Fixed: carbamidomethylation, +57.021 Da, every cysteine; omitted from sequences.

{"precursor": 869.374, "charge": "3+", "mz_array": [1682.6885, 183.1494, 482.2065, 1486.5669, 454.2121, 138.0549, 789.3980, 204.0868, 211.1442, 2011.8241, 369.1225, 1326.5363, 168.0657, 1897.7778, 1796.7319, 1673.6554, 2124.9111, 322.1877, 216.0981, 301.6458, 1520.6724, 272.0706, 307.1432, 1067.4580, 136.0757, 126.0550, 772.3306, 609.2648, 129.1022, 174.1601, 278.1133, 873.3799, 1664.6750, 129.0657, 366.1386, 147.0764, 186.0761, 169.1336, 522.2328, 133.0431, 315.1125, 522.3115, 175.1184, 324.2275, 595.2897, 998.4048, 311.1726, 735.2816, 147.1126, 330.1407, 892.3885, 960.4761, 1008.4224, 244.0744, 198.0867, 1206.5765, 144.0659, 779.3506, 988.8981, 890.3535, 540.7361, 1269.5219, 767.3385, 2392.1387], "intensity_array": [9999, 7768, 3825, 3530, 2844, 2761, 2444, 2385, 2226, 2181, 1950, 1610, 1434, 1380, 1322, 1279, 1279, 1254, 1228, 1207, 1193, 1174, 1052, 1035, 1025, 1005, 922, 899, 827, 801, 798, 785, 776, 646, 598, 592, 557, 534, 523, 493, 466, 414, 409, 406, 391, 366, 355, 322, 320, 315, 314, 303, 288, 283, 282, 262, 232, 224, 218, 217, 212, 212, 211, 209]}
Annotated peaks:
147.1126 y1 +K
307.1432 y2 +C
522.2328 y4 +SQ
609.2648 y5 +S
772.3306 y6 +Y
873.3799 y7 +T
1067.4580 y9 +GH
1269.5219 y11 +SD
1326.5363 y12 +G
1486.5669 y13 +C
1682.6885 y15 +PV
1796.7319 y16 +N
1897.7778 y17 +T
2011.8241 y18 +N
2124.9111 y19 +I
272.0706 b2 +[-17.0265]-QC
369.1225 b3 +P
482.2065 b4 +I
595.2897 b5 +I
129.1022 y1-H2O
1664.6750 y15-H2O
890.3535 y16-NH3(2+)
244.0744 a2
454.2121 a4
183.1494 int PI-CO
198.0867 int NT-H2O
211.1442 int PI
216.0981 int NT
311.1726 int NPV
324.2275 int PII
330.1407 int NTN
133.0431 Imm-C(cam)
136.0757 Imm-Y
Ranked matches: {"[-17.0265]-QCPIINTNPVCGSDGHTYSSQCK": "99%"}
Mods: cyclisation to pyroglutamate on the N-terminus
Theoretical neutral mass: 2605.0996 Da
Matched intensity: 69%
Observed mass: 2605.100 Da
Stretches of unproven order: Q1-C2, P9-V10, S13-D14, G15-H16, S20-Q21

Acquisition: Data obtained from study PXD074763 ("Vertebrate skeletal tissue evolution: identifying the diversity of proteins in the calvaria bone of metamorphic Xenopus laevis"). Sample: Xenopus laevis. Digest: trypsin. Analysis was carried out on Q Exactive HF-X. Note that fragments of known charge are reported as if singly charged.